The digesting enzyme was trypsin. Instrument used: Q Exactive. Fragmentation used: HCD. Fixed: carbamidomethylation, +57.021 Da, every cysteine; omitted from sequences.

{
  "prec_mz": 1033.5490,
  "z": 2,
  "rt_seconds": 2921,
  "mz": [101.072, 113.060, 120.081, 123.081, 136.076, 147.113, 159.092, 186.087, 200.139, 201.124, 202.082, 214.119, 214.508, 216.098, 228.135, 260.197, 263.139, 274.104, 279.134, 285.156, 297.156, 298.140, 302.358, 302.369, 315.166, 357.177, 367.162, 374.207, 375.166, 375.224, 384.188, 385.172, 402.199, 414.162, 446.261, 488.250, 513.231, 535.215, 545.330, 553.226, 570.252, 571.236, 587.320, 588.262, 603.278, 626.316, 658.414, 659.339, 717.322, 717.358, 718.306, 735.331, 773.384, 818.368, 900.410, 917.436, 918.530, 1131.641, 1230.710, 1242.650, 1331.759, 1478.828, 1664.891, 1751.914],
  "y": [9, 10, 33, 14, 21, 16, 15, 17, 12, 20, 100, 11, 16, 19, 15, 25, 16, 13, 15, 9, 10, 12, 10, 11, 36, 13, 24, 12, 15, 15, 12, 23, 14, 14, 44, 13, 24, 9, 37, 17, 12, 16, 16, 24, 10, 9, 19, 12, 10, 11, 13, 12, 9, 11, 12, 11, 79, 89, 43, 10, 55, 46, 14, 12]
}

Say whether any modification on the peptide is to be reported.
No, nothing to report.

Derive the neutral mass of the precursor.
The m/z less the proton mass (1.00728), all multiplied by 2, is 2065.083 Da.

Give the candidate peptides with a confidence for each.
SNLSGEFTVVNPYLVADLK
Estimated probability: 99%
Not ruled out: -

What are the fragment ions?
120.081: Imm-F
136.076: Imm-Y
147.113: y1
200.139: internal-NL-CO
201.124: internal-LS
202.082: b2
214.119: internal-VN
228.135: internal-NL
260.197: y2
274.104: internal-SGE
297.156: b3-H2O
298.140: b3-NH3
315.166: b3
374.207: internal-PYL
375.166: internal-NPY
375.224: y3
384.188: b4-H2O
385.172: b4-NH3
402.199: b4
446.261: y4
488.250: internal-NPYL
545.330: y5
570.252: b6-H2O
571.236: b6-NH3
588.262: b6
658.414: y6
659.339: internal-PYLVAD
717.322: b7-H2O
718.306: b7-NH3
735.331: b7
818.368: b8-H2O
917.436: b9-H2O
918.530: y8
1131.641: y10
1230.710: y11
1331.759: y12
1478.828: y13
1664.891: y15
1751.914: y16

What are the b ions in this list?
b2, b3, b4, b6 and b7.

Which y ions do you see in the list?
y1, y2, y3, y4, y5, y6, y8, y10, y11, y12, y13, y15 and y16.

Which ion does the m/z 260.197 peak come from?
Peak m/z 260.197 -> y2: the last 2 residues (LK), charge 1+.

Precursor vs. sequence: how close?
The calculated m/z is 1033.5439, so the error is +5.0 ppm.